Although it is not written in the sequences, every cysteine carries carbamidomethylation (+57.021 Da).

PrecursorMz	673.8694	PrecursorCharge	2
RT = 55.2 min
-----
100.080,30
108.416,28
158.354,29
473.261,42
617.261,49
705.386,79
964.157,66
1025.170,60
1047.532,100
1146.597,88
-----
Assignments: 705.386 = y6 | 1047.532 = y9 | 1146.597 = y10
Best candidate: VTVNDITETARK, probability 90%
Theoretical neutral mass: 1345.7201 Da
Error: +3.0 ppm
Explained intensity: 47%
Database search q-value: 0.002
Observed mass: 1345.724 Da
Order not shown by the fragments: V1-T2, N4-I6, T7-K12

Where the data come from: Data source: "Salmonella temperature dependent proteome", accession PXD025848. Source species: Salmonella enterica subsp. enterica serovar Typhimurium str. 14028S. Sample details: strain: 14028s (NCTC 12023); genotype: wild type; material: whole cell lysate; treatment: growth temperature 20 °C; medium: LB medium. Cleavage enzyme: trypsin. Instrument for these spectra: Q Exactive.